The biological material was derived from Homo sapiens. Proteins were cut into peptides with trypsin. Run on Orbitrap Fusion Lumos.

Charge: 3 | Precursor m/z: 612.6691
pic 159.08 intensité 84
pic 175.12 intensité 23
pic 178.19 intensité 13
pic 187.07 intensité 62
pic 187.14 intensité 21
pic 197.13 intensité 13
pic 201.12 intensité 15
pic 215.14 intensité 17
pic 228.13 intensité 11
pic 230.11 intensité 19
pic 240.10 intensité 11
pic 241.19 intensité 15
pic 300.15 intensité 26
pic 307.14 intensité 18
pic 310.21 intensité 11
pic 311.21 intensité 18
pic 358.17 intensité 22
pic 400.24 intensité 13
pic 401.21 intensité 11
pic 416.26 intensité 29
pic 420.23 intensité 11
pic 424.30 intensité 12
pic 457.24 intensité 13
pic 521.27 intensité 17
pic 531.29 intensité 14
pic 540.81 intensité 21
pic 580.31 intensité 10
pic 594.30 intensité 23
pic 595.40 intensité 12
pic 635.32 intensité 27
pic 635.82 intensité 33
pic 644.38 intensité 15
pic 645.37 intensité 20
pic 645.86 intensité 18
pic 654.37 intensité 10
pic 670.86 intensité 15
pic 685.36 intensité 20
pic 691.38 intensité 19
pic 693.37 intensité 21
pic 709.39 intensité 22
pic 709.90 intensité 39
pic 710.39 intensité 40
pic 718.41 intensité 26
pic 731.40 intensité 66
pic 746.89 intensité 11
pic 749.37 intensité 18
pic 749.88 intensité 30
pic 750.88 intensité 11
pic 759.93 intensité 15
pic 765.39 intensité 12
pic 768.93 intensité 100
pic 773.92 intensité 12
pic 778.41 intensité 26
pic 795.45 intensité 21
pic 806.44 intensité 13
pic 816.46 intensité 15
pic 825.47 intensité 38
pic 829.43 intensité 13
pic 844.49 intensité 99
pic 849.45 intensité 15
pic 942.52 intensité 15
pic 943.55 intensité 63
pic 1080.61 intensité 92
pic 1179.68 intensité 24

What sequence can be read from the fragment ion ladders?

The neutral mass is 1834.985 Da for the 3+ precursor at m/z 612.6691.

The y ladder begins at 19.018 (water plus a proton) and is read from the C-terminus:
y1 175.12: +156.10 = R
y3 416.26: +241.14 = a gap consistent with L/I + Q
y4 531.29: +115.03 = D
y5 644.38: +113.09 = L/I
y6 731.40: +87.02 = S
y7 844.49: +113.09 = L/I
y8 943.55: +99.06 = V
y9 1080.61: +137.06 = H
y10 1179.68: +99.07 = V
How far from the last y ion to MH+? 656.31 = residues not identified by this step

b ladder as read from the N-terminus, with a proton (1.007) as the base:
b? 187.07: +186.06 = a gap consistent with W, or A + D, or E + G
b? 300.15: +113.08 = L/I
b? 401.21: +101.06 = T

From b 401.21, y 1179.68 and the neutral mass: 256.11 = possibly Q + Q

Together the steps give [186.06]LT[256.11]VHVLSLD[241.14]R, with each open stretch written as its mass. Read L as L or I.

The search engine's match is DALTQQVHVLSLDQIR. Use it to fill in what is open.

DA accounts for the 186.06 gap (calc. 186.064).
QQ accounts for the 256.11 gap (calc. 256.117).
QI accounts for the 241.14 gap (calc. 241.143).
Peptide mass: 1834.990 Da (calculated).

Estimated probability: 99%
Fragment ions:
175.12  y1
416.26  y3
531.29  y4
644.38  y5
731.40  y6
844.49  y7
943.55  y8
1080.61  y9
540.81  y9^2
1179.68  y10
654.37  y11^2
718.41  y12^2
768.93  y13^2
825.47  y14^2
187.07  b2
300.15  b3
401.21  b4
645.37  y11-H2O^2
645.86  y11-NH3^2
709.39  y12-H2O^2
709.90  y12-NH3^2
759.93  y13-H2O^2
816.46  y14-H2O^2
159.08  a2
187.14  internal LT-CO
197.13  internal LT-H2O
201.12  internal LS
215.14  internal LT
228.13  internal QV
230.11  internal TQ
358.17  internal TQQ
457.24  internal TQQV
710.39  y12-NH3^2 13C
Likely interfering peptide: KAYWQVHLDQVEVASGLTLC(cam)K (4+, m/z 612.07): y2 307.14, y3 420.23, y4 521.27, y6 691.38, y7 778.41